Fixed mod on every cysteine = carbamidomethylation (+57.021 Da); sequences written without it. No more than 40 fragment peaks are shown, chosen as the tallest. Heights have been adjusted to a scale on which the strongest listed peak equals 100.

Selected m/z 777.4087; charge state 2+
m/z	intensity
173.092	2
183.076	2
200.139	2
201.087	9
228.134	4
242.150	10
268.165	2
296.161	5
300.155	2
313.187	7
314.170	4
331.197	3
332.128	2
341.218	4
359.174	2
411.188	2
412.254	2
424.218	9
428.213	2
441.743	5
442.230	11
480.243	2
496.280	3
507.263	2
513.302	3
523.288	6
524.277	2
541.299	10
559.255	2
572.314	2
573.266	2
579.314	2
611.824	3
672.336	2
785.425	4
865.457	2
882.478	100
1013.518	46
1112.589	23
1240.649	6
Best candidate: EALQVMPGGVNSPVR (high, 99%)
Mods: none
Calculated mass: 1552.8032 Da
Intensity explained: 92%
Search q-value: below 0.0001
Neutral mass: 1552.803 Da
Fragment matches:
- a2, 173.09
- b2-H2O, 183.08
- QV-CO internal, 200.14
- b2, 201.09
- QV internal, 228.13
- LQ internal, 242.15
- b3-H2O, 296.16
- ALQ internal, 313.19
- b3, 314.17
- LQV internal, 341.22
- QVM internal, 359.17
- ALQV internal, 412.25
- b4-H2O, 424.22
- y9++, 441.74
- b4, 442.23
- y10++, 507.26
- a5, 513.30
- b5-H2O, 523.29
- b5, 541.30
- y5, 572.31
- y12-H2O++, 611.82
- b6, 672.34
- y8, 785.43
- y9-NH3, 865.46
- y9, 882.48
- y10, 1013.52
- y11, 1112.59
- y12, 1240.65

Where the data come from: The biological source of the sample is Aquifex aeolicus. Cells lysed, total soluble and membrane proteins solubilised in 5% SDS, trypsin digested on S-Trap micro columns; nano-LC C18 (EASY-spray) on Q Exactive Plus, top-10 data-dependent acquisition, Proteome Discoverer/Sequest search. Sample details: strain: VF5; material: cells; medium: SME mineral medium with H2/CO2 and thiosulfate; time: late exponential phase; extract: soluble fraction. The peptides result from digestion with trypsin. Fragmentation | HCD.